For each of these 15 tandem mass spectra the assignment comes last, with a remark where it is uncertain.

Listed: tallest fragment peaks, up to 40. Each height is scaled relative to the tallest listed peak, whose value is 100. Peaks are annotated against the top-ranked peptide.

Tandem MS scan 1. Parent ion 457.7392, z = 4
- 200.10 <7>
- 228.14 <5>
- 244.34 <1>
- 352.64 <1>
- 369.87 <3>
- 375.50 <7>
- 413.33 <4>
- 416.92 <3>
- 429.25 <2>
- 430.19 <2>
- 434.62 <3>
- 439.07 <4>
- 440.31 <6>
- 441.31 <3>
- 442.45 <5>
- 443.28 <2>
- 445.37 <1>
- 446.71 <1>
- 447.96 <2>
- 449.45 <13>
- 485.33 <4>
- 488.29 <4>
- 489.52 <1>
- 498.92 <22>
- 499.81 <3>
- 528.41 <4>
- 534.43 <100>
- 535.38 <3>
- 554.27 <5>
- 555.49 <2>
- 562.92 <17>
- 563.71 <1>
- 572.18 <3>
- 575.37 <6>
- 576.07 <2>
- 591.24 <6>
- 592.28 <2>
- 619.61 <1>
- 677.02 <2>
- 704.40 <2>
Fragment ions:
| m/z | ion |
|---|---|
| 498.92 | y8^2+ |
| 562.92 | y9^2+ |
| 677.02 | y11^2+ |
| 534.43 | y13^3+ |
| 228.14 | b2 |
| 591.24 | b5 |
| 416.92 | b7^2+ |
| 200.10 | a2 |
| 592.28 | b5 isotope |
Assignment: NIFTDIQAELHDQRK - 95%
Calculated mass: 1826.9275 Da | Precursor neutral mass: 1826.928 Da

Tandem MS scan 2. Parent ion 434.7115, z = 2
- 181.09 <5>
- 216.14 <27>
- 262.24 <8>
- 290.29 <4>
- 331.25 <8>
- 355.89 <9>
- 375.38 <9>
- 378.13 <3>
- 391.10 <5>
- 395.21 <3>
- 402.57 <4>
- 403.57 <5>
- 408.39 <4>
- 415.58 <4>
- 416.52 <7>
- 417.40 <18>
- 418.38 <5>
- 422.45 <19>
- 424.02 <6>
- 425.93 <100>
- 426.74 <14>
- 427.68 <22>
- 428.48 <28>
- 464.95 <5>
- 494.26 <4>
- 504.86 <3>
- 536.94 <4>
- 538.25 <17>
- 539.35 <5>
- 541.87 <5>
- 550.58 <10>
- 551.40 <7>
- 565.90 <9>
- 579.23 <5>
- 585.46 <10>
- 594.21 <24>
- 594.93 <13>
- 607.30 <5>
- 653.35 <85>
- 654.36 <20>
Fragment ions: none made
Assignment: none found
Precursor neutral mass: 867.408 Da

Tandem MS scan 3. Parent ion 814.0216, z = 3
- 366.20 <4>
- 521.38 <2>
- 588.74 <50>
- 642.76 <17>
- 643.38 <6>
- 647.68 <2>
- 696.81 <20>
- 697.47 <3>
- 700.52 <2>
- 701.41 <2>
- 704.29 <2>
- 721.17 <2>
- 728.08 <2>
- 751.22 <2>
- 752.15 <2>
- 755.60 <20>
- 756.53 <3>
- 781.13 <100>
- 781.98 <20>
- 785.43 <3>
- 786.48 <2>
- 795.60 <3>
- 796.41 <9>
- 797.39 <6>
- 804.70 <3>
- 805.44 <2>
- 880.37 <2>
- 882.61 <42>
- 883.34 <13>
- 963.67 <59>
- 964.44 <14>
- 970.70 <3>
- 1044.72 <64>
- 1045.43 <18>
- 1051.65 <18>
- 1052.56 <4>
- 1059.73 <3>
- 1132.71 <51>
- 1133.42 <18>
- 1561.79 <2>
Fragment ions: none made
Assignment: unassigned
Precursor neutral mass: 2439.043 Da

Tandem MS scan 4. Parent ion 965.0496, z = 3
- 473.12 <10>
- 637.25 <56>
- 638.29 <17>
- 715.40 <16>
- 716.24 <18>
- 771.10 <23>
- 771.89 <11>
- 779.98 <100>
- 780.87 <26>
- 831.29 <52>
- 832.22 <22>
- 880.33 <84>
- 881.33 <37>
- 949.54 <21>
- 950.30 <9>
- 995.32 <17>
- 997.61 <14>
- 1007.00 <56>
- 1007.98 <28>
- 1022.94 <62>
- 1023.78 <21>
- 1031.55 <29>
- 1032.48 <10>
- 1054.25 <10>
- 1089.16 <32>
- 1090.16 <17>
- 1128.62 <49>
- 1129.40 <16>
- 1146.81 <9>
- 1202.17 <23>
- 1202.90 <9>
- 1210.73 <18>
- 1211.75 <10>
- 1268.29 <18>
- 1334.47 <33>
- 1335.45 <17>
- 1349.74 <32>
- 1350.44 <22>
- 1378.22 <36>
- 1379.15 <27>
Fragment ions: none made
Assignment: no peptide assigned
Precursor neutral mass: 2892.127 Da

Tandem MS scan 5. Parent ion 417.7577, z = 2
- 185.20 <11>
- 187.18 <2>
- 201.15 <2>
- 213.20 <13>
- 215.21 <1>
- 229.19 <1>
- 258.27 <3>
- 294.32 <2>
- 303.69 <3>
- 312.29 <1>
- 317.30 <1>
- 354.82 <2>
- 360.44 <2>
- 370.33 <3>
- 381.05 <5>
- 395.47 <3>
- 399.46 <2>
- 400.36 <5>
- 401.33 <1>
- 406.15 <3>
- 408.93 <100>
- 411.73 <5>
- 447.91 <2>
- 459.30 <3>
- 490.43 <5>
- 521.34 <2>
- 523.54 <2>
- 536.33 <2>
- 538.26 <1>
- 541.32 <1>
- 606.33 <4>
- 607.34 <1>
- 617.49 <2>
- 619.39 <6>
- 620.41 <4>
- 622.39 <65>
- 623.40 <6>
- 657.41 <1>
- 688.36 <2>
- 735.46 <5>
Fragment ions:
| m/z | ion |
|---|---|
| 622.39 | y5 |
| 735.46 | y6 |
| 213.20 | b2 |
| 185.20 | a2 |
| 400.36 | a4 |
| 408.93 | prec-H2O^2+ |
| 623.40 | y5 isotope |
Assignment: VLTNIFK - 75% or none of these - 25%
Precursor neutral mass: 833.501 Da

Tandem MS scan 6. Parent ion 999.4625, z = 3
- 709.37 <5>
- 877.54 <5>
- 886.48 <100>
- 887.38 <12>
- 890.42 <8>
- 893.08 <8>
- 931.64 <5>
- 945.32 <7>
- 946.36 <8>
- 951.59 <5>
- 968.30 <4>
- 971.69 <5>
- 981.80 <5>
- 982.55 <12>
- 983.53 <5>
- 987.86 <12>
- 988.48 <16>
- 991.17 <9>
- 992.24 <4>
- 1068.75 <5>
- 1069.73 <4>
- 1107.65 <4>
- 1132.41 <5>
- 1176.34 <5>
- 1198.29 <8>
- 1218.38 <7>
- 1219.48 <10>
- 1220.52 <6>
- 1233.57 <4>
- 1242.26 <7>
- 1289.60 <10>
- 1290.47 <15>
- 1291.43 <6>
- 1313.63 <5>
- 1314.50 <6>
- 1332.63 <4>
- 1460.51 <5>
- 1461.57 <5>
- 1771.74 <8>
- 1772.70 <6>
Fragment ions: none made
Assignment: none found
Precursor neutral mass: 2995.366 Da

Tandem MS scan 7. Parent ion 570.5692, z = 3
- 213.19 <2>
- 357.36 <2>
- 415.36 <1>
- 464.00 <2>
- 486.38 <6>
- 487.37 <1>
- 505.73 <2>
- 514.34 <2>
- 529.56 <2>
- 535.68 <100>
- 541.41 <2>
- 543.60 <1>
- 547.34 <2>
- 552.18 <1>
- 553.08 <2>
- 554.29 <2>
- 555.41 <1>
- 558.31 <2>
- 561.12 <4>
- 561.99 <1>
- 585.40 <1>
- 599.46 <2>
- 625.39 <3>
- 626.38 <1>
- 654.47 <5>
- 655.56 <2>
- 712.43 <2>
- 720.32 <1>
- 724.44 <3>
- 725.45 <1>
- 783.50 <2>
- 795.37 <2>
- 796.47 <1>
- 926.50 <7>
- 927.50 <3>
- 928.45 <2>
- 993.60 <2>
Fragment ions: none made
Assignment: unassigned
Precursor neutral mass: 1708.686 Da

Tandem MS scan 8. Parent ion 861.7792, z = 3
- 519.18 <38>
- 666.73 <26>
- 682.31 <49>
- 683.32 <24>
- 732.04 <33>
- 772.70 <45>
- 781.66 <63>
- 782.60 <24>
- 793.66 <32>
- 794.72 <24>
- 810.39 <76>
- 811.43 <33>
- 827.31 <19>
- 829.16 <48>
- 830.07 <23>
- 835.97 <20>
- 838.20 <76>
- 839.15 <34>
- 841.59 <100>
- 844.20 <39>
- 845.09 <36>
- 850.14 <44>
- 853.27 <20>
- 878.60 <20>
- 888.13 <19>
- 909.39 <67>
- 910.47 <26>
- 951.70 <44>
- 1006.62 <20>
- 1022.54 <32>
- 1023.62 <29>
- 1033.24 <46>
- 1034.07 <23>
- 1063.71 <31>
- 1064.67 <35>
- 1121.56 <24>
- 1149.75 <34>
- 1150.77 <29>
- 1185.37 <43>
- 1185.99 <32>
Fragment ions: none made
Assignment: no confident match
Precursor neutral mass: 2582.316 Da

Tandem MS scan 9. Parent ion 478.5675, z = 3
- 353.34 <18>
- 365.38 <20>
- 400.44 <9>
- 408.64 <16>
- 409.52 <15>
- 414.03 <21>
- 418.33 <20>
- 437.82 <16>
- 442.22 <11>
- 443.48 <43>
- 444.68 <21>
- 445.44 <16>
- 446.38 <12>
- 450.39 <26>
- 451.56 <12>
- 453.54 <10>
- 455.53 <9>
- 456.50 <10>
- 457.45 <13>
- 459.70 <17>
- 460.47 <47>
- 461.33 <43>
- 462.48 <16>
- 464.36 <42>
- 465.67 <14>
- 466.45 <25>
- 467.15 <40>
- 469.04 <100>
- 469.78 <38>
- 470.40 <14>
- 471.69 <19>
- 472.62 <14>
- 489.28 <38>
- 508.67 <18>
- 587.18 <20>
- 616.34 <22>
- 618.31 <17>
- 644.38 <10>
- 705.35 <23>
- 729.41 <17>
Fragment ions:
| m/z | ion |
|---|---|
| 418.33 | y3 |
| 489.28 | y4 |
| 618.31 | y5 |
| 705.35 | y6 |
| 353.34 | y6^2+ |
| 616.34 | b6 |
| 729.41 | b7 |
| 365.38 | b7^2+ |
| 464.36 | b9-H2O^2+ |
Assignment: KAAESELSEANER - 85% or none of these - 15%
Calculated mass: 1432.6794 Da | Precursor neutral mass: 1432.681 Da

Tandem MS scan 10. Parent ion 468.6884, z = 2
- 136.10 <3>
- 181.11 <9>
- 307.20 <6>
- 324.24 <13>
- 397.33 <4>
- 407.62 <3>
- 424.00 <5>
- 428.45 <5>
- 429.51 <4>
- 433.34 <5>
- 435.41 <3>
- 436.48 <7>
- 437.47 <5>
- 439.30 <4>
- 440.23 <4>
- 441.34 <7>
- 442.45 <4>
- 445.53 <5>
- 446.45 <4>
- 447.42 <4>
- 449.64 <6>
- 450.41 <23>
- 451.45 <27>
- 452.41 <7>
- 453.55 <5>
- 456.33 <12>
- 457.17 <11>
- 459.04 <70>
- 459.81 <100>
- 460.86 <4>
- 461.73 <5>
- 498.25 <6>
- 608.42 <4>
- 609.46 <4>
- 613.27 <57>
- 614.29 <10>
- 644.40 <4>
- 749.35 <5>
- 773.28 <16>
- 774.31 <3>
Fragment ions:
| m/z | ion |
|---|---|
| 397.33 | y3 |
| 498.25 | y4 |
| 613.27 | y5 |
| 773.28 | y6 |
| 324.24 | b2 |
| 439.30 | b3 |
| 459.81 | prec-H2O^2+ |
| 614.29 | y5 isotope |
| 774.31 | y6 isotope |
Assignment: YC[+57.0215]DTYSK - 35% or none of these - 65%
Precursor neutral mass: 935.362 Da

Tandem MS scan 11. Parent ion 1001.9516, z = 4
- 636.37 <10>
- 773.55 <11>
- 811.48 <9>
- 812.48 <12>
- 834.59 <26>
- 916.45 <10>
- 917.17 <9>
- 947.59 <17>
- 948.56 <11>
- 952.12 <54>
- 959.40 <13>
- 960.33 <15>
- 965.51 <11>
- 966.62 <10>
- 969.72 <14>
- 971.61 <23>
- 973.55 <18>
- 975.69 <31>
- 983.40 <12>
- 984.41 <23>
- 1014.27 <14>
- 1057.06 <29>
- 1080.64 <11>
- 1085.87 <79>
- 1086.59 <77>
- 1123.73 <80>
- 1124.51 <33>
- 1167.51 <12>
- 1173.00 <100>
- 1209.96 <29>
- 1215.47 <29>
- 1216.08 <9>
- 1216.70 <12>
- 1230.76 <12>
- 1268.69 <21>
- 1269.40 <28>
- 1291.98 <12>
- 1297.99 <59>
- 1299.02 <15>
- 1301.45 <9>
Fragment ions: none made
Assignment: unidentified
Precursor neutral mass: 4003.777 Da

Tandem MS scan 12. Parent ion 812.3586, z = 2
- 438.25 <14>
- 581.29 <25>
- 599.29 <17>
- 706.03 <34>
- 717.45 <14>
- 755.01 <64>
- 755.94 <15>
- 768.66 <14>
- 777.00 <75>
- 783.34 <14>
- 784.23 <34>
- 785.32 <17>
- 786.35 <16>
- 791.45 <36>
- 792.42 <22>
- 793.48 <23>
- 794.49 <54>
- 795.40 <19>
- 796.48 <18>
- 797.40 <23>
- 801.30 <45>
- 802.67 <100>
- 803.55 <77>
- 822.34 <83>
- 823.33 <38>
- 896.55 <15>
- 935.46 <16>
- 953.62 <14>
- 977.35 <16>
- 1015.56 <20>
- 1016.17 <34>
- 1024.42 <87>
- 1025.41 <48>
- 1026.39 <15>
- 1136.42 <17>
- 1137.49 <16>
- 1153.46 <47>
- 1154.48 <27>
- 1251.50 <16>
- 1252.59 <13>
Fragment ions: none made
Assignment: no confident match
Precursor neutral mass: 1622.703 Da

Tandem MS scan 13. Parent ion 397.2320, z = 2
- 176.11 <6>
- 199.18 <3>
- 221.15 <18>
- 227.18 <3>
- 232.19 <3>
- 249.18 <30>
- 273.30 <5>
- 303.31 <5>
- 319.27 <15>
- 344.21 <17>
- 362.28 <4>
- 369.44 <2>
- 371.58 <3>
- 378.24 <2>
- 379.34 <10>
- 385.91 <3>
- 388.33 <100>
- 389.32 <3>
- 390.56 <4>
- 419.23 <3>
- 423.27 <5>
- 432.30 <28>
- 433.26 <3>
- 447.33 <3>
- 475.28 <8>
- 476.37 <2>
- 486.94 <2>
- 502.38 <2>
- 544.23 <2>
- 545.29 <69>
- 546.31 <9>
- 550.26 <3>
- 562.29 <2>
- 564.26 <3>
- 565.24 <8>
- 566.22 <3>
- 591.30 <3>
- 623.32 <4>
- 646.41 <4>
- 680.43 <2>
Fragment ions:
| m/z | ion |
|---|---|
| 232.19 | y2 |
| 319.27 | y3 |
| 432.30 | y4 |
| 545.29 | y5 |
| 646.41 | y6 |
| 249.18 | b2 |
| 362.28 | b3 |
| 475.28 | b4 |
| 562.29 | b5 |
| 344.21 | b3-H2O |
| 221.15 | a2 |
| 447.33 | a4 |
| 388.33 | prec-H2O^2+ |
| 433.26 | y4 isotope |
| 476.37 | b4 isotope |
| 546.31 | y5 isotope |
Assignment: FTILSGR - 80% or none of these - 20%
Precursor neutral mass: 792.449 Da

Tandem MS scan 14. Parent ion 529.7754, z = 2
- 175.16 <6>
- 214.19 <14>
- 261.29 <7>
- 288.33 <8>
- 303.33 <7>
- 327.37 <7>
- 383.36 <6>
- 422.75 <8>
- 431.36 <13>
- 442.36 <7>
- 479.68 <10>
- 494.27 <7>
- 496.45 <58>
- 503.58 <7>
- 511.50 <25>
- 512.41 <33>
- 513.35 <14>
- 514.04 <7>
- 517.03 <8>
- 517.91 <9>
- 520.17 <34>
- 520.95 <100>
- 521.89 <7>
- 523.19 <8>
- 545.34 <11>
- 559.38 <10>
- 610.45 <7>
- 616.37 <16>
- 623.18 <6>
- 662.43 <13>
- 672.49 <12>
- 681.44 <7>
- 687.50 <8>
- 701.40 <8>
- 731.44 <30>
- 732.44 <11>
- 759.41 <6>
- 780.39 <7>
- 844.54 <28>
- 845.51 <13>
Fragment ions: none made
Assignment: none found
Precursor neutral mass: 1057.536 Da

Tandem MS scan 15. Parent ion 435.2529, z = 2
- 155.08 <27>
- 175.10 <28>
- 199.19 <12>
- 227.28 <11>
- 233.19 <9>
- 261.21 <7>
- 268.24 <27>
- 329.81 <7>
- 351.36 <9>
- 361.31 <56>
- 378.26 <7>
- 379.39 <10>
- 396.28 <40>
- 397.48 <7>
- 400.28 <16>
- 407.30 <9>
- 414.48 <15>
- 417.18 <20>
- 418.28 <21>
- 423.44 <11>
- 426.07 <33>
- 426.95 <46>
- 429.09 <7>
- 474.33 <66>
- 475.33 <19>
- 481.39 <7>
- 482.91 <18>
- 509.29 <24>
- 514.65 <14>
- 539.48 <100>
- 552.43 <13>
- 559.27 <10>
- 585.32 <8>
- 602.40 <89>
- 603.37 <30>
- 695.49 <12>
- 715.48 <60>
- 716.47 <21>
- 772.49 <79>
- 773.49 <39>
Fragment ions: none made
Assignment: unknown
Precursor neutral mass: 868.491 Da

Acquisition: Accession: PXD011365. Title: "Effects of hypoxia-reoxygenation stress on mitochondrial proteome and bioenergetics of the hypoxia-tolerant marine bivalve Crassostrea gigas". Sample species: Magallana gigas. Proteolysis was carried out with trypsin. MS2 resolution: low (0.5 m/z tolerance).